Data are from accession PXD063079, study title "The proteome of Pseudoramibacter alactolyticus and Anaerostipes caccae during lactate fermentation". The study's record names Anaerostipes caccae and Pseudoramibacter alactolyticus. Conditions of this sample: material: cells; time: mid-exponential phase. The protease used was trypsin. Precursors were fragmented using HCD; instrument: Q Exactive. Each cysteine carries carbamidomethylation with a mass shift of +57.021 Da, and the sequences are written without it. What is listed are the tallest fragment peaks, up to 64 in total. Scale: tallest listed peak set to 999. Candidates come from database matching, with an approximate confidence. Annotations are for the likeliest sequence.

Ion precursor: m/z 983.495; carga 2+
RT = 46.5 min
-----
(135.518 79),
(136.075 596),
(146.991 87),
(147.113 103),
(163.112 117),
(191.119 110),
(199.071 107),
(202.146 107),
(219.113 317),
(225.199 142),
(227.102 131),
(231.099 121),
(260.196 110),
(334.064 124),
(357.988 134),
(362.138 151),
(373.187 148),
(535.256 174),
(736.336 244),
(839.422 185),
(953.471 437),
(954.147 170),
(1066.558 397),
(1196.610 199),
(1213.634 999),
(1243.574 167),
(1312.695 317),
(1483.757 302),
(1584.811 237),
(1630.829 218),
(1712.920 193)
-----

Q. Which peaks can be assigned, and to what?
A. [(1213.634, "y10"), (136.075, "Imm-Y"), (953.471, "y8"), (1066.558, "y9"), (1312.695, "y11"), (219.113, "b2"), (1483.757, "y13"), (736.336, "b7-NH3"), (1584.811, "y14"), (1196.610, "y10-NH3"), (839.422, "y7"), (260.196, "y2"), (191.119, "a2"), (147.113, "y1")]

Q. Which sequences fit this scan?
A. FAYTGNVFLNNSSYQLK
Reliability: 0.99

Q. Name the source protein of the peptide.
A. ATP phosphoribosyltransferase regulatory subunit (hisZ, B0MDQ7, Anaerostipes caccae), residues 103 to 119.